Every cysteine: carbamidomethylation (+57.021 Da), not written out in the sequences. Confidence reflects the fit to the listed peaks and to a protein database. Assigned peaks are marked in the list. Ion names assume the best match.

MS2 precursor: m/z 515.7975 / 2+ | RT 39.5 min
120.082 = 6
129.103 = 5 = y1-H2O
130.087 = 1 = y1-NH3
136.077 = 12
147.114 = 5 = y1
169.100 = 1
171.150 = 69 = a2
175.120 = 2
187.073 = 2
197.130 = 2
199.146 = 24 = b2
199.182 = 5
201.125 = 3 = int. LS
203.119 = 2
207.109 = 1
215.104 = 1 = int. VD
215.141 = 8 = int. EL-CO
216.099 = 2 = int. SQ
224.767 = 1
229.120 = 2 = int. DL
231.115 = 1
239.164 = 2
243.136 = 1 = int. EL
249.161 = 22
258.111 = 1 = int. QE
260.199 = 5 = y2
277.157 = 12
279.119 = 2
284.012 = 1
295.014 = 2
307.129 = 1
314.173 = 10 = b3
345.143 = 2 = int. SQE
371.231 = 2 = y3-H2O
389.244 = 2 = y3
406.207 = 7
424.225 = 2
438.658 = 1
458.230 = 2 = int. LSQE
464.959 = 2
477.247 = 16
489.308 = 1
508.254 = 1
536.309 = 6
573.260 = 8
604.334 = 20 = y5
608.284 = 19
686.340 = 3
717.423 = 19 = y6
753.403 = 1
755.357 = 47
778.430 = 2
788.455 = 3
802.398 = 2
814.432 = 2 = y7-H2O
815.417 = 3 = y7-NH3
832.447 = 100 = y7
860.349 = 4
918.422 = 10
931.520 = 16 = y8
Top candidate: VVDLSQELK, probability 99%
Chemical formula: C45H79N11O16
Calculated mass: 1029.5706 Da
Protein match: Sterile alpha motif domain-containing protein 15 (SAMD15, Q9P1V8)
Location: 513-521
Neutral mass: 1029.580 Da

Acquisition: The biological material was derived from Homo sapiens. Ions fragmented via HCD.